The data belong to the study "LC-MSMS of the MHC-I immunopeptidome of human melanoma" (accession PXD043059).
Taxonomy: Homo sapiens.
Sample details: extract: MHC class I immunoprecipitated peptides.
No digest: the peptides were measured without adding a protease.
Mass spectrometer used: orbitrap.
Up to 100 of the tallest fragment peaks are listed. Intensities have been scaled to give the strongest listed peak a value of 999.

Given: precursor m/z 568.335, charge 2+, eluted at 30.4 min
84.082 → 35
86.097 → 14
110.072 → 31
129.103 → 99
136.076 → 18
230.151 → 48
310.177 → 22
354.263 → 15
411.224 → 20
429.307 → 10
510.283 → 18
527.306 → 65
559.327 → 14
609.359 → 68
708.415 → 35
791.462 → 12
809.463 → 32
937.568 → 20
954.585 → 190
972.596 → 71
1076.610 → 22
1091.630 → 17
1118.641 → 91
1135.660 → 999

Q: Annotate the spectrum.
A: 84.082 is immonium K-NH3, 136.076 is immonium Y, 310.177 is y2+, 411.224 is y3+, 527.306 is b4+, 559.327 is prec-H2O++, 609.359 is y5+, 708.415 is b6-NH3+, 809.463 is b7-NH3+, 954.585 is b8+, 1135.660 is prec+

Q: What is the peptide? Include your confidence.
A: RVRDVVTKY
Confidence: high, 99%

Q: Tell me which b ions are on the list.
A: b4 and b8.

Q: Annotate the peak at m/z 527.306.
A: Ion b4+ is the peak at m/z 527.306: the first 4 residues (RVRD), charge 1+.

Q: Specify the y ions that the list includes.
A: y2, y3 and y5.

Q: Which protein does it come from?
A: Heat shock protein 75 kDa, mitochondrial (TRAP1, Q12931), residues 269 to 277.